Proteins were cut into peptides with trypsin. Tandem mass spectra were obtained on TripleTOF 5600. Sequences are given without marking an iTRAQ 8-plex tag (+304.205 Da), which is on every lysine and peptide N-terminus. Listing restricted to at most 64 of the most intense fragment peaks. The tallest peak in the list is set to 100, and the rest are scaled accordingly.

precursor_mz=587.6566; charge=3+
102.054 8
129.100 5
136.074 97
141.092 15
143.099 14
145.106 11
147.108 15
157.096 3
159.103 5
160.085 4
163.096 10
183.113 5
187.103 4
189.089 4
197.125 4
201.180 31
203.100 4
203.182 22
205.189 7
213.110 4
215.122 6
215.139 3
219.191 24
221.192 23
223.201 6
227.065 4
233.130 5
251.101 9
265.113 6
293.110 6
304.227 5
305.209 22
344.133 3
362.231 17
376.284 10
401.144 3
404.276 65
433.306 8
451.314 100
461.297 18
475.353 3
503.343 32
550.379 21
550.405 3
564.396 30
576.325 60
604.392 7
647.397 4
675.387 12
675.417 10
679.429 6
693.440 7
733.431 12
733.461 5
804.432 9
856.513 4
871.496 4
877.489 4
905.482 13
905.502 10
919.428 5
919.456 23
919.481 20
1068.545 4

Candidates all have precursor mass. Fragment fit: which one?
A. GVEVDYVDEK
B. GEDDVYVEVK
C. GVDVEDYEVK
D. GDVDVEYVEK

C (GVDVEDYEVK). The matched b and y ions number 4 for A, 4 for B, 9 for C and 5 for D.

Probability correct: 99%
Peak annotations:
y1: 451.31
y2: 550.38
y3: 679.43
b1: 362.23
b2: 461.30
b3: 576.33
b4: 675.39
b5: 804.43
b6: 919.46
y6-18: 1068.55
a2: 433.31
a4: 647.40
internal YE-28: 265.11
internal YE: 293.11
imm E: 102.05
imm Y: 136.07
whole tag: 305.21
Another precursor seems to contribute: VVTEDGYELK, charge 3, m/z 587.66; its peaks: b2 503.34, y2 564.40, b3 604.39, y3 693.44, b4 733.43, b6 905.48